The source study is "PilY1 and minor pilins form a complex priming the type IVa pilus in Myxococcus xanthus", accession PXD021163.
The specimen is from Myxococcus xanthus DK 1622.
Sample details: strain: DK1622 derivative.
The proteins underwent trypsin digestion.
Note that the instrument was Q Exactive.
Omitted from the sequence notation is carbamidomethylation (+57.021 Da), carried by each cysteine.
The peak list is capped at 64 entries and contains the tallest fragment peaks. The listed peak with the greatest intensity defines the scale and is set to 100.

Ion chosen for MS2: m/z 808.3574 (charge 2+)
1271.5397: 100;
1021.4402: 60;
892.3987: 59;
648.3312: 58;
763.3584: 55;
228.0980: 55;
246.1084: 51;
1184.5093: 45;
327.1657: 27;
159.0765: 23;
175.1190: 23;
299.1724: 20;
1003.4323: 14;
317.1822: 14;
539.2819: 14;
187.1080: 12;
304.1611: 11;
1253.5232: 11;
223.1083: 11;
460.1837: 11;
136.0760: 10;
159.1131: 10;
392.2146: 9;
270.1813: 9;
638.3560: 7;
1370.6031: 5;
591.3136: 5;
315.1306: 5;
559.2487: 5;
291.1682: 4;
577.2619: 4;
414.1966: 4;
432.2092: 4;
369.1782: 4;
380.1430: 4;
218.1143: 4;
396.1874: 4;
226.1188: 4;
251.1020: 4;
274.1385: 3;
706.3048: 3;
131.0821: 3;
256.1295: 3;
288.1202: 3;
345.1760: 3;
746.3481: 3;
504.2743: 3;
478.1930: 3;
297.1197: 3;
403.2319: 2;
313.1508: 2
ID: TGSVSYEEN[+0.9840]GSTVER
Match confidence: secure
Monoisotopic mass: 1614.7009 Da
Precursor mass error: -0.4 ppm
Matched intensity: 87%
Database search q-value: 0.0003
From protein: Outer membrane protein beta-barrel domain-containing protein (MXAN_5809, Q1D077)
Residues: 271-285
Taxon: Myxococcus xanthus
Stretches of unproven order: T1-G2
Fragment ions:
* 131.0821 = a_2
* 136.0760 = immonium Y
* 159.0765 = b_2
* 159.1131 = internal-SV-28
* 175.1190 = y_1
* 187.1080 = internal-SV
* 218.1143 = a_3
* 223.1083 = internal-SY-28
* 228.0980 = b_3-18
* 246.1084 = b_3
* 251.1020 = internal-SY
* 256.1295 = internal-SVS-18
* 274.1385 = internal-SVS
* 304.1611 = y_2
* 317.1822 = a_4
* 327.1657 = b_4-18
* 345.1760 = b_4
* 380.1430 = internal-SYE
* 403.2319 = y_3
* 414.1966 = b_5-18
* 432.2092 = b_5
* 504.2743 = y_4
* 577.2619 = b_6-18
* 591.3136 = y_5
* 648.3312 = y_6
* 706.3048 = b_7-18
* 763.3584 = y_7
* 892.3987 = y_8
* 1003.4323 = y_9-18
* 1021.4402 = y_9
* 1184.5093 = y_10
* 1253.5232 = y_11-18
* 1271.5397 = y_11
* 1370.6031 = y_12